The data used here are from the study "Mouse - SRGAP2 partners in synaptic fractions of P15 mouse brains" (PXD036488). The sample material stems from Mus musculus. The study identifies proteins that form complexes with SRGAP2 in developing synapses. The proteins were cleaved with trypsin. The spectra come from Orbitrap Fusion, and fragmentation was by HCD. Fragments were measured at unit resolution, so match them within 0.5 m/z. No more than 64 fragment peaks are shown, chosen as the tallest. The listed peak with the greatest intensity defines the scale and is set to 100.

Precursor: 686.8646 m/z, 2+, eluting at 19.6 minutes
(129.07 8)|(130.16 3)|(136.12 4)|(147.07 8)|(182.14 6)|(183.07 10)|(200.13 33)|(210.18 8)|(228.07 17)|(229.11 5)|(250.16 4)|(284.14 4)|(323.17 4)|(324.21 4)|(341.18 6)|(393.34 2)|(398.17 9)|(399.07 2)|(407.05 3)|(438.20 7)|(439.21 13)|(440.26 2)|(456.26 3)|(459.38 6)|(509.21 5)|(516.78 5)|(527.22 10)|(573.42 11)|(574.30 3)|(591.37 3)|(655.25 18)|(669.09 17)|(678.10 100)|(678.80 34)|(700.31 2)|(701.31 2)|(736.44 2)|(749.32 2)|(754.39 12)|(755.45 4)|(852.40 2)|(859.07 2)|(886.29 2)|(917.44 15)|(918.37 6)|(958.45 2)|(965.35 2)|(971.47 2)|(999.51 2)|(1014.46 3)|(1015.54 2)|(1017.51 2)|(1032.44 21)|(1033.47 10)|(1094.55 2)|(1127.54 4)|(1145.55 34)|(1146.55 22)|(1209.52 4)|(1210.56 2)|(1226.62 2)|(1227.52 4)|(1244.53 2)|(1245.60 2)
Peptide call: QVLDYVKEGGHK
Match confidence: 99%
Modifications: none | Monoisotopic mass: 1371.7147 Da | Precursor mass error: -0.0 ppm | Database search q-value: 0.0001 | Taxon: Mus musculus | Neutral mass: 1371.715 Da
Fragment annotation:
y1-H2O+	129.07
imm(Y)	136.12
y1+	147.07
a2+	200.13
b2-H2O+	210.18
b2+	228.07
y2+	284.14
y4+	398.17
y4+ isotope	399.07
b4-H2O+	438.20
b4-NH3+	439.21
b4-NH3+ isotope	440.26
b4+	456.26
y8++	459.38
y5-H2O+	509.21
y5+	527.22
y10++	573.42
a5+	591.37
y6+	655.25
parent-H2O++	678.10
parent-NH3++	678.80
b6-H2O+	700.31
b6-NH3+	701.31
y7-H2O+	736.44
y7+	754.39
y7+ isotope	755.45
y8+	917.44
y8+ isotope	918.37
b8-NH3+	958.45
y9+	1032.44
y9+ isotope	1033.47
y10-H2O+	1127.54
y10+	1145.55
y10+ isotope	1146.55
b11-NH3+	1209.52
b11-NH3+ isotope	1210.56
y11-NH3+	1227.52
y11+	1244.53
y11+ isotope	1245.60